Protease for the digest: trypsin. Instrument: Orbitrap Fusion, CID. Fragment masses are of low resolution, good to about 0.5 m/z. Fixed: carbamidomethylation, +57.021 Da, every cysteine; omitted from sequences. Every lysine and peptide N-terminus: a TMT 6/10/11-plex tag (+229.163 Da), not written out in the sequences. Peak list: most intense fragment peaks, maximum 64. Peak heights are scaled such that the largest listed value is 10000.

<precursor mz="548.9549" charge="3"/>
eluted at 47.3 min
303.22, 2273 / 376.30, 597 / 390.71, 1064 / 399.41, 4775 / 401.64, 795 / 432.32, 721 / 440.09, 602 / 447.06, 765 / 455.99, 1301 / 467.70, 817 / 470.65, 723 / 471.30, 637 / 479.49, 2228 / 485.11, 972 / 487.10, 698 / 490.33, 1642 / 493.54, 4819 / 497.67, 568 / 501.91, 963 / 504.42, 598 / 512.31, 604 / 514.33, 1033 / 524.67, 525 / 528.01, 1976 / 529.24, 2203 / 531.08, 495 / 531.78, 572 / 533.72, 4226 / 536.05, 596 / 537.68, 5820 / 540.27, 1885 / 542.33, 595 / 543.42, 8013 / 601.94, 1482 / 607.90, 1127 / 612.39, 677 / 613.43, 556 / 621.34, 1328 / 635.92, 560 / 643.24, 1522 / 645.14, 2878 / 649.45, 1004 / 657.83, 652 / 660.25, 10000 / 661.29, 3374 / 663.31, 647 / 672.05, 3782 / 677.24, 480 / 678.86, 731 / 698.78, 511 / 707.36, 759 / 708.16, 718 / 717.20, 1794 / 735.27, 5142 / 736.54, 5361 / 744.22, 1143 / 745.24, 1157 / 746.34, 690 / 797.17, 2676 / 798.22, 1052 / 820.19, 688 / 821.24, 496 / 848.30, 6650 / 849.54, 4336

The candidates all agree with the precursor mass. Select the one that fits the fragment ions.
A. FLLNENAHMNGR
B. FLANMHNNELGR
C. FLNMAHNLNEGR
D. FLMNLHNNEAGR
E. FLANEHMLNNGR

Candidate D, FLMNLHNNEAGR. b and y ions matched: 3 for A, 4 for B, 6 for C, 14 for D and 4 for E.

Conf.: secure
Identified fragments:
* 303.22 = y3+
* 399.41 = y7++
* 455.99 = y8++
* 490.33 = b2+
* 493.54 = b6++
* 529.24 = y5-NH3+
* 621.34 = b3+
* 660.25 = y6+
* 661.29 = y6+ 13C
* 672.05 = b9++
* 735.27 = b4+
* 797.17 = y7+
* 798.22 = y7+ 13C
* 848.30 = b5+